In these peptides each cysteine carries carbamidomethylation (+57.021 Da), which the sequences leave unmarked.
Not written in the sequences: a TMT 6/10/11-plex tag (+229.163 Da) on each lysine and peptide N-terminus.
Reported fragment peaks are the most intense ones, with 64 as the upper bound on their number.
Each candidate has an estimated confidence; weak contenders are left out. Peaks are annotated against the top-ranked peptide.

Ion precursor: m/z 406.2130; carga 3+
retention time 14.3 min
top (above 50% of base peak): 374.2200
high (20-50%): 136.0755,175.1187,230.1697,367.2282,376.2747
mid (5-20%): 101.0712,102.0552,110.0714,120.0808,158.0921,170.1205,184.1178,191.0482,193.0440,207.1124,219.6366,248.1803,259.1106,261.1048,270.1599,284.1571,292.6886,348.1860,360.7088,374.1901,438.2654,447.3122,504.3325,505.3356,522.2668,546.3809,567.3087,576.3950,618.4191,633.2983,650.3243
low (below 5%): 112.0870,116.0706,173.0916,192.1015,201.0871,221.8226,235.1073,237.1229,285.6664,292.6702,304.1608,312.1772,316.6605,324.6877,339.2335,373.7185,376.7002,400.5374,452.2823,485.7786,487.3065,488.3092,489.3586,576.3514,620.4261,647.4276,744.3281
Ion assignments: 175.1187 is y1 | 304.1608 is y2 | 522.2668 is y4 | 650.3243 is y5 | 367.2282 is b1 | 184.1178 is b1++ | 438.2654 is b2 | 219.6366 is b2++ | 567.3087 is b3 | 284.1571 is b3++ | 348.1860 is b4++ | 158.0921 is y1-NH3 | 633.2983 is y5-NH3 | 316.6605 is y5-H2O++ | 339.2335 is a1 | 400.5374 is p-NH3+++ | 101.0712 is Imm-Q | 102.0552 is Imm-E | 110.0714 is Imm-H | 112.0870 is Imm-R-NH3 | 120.0808 is Imm-F | 230.1697 is whole tag
Likeliest peptide: HAEQFAER 0.98
Error: -2.3 ppm
Share of listed intensity explained: 39%
Backbone bonds with an ion: 6 of 7
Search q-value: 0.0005
Source protein: Bacterioferritin (DQK91_16975, A0A6P1ZEG7)
Protein positions: 57-64
Neutral mass: 1215.617 Da
Residues whose order the peaks leave open: F5-A6

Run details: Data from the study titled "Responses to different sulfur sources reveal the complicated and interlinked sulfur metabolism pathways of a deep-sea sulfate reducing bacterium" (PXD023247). Material from Oceanidesulfovibrio marinus was analysed. Experimental condition: run type: fraction series; strain: CS1; material: cells. Digest: trypsin. Instrument: Q Exactive Plus; fragmentation: HCD.